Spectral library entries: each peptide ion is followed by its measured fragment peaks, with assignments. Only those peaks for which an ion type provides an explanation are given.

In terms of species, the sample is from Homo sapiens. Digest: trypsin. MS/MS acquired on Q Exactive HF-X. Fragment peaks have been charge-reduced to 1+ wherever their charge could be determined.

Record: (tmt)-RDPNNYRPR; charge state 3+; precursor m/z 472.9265
[112.087:274] <imm R-NH3>
[136.076:115] <imm Y>
[157.109:131] <y1-H2O>
[158.093:188] <y1-NH3>
[175.120:732] <y1>
[193.640:95] <b1(2+)>
[230.171:544] <intact tag>
[255.146:173] <y2-NH3>
[272.173:314] <y2>
[413.723:78] <b5(2+)>
[484.273:601] <b2-NH3>
[501.300:999] <b2>
[899.453:128] <y7-NH3>
[916.478:903] <y7>
[989.499:158] <b6>
Estimated confidence: confident, 99%

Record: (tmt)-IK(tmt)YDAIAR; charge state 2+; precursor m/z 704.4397
[112.087:34] <imm R-NH3>
[158.093:40] <y1-NH3>
[175.119:329] <y1>
[229.130:41] <y2-NH3>
[230.171:918] <intact tag>
[246.157:25] <y2>
[315.260:49] <a1>
[343.255:61] <b1>
[359.241:17] <y3>
[430.278:396] <y4>
[700.515:33] <b2>
[978.605:400] <b4>
[1049.642:175] <b5>
[1065.627:38] <y7>
[1134.731:65] <a6>
[1162.728:102] <b6>
[1233.766:42] <b7>
[1407.880:999] <precursor>
Estimated confidence: confident, 99%